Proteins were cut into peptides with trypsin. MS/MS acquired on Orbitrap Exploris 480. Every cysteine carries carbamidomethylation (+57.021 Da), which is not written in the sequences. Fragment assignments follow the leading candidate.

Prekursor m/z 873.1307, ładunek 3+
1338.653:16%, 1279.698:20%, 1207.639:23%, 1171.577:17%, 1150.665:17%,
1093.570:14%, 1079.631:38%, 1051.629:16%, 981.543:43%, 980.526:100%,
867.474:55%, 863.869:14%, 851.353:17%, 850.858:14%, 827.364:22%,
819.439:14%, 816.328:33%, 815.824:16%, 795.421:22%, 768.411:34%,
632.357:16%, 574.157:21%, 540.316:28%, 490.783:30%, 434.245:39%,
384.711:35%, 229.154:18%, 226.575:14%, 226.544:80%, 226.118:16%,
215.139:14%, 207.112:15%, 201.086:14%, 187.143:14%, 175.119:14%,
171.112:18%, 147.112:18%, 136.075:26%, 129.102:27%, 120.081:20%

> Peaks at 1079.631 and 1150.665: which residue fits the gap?
Measured gap 71.034 versus residue mass 71.037: a match to alanine (A).

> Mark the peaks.
y1 at 147.112; y6 at 632.357; y7 at 795.421; y10 at 1093.570; y11 at 1207.639; y12 at 1338.653; b7 at 768.411; b7²⁺ at 384.711; b8 at 867.474; b8²⁺ at 434.245; b9²⁺ at 490.783; b10 at 1079.631; b10²⁺ at 540.316; b11 at 1150.665; b12 at 1279.698; b15²⁺ at 819.439; y1-H2O at 129.102; y2-NH3 at 229.154; a10 at 1051.629; int(VA) at 171.112; int(AE) at 201.086; imm(Y) at 136.075

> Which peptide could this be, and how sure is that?
RLANAQNVLVAEMNLGQYASEVVK
Certainty: 0.99
Alternative assignments: none found

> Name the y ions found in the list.
y1, y6, y7, y10, y11 and y12.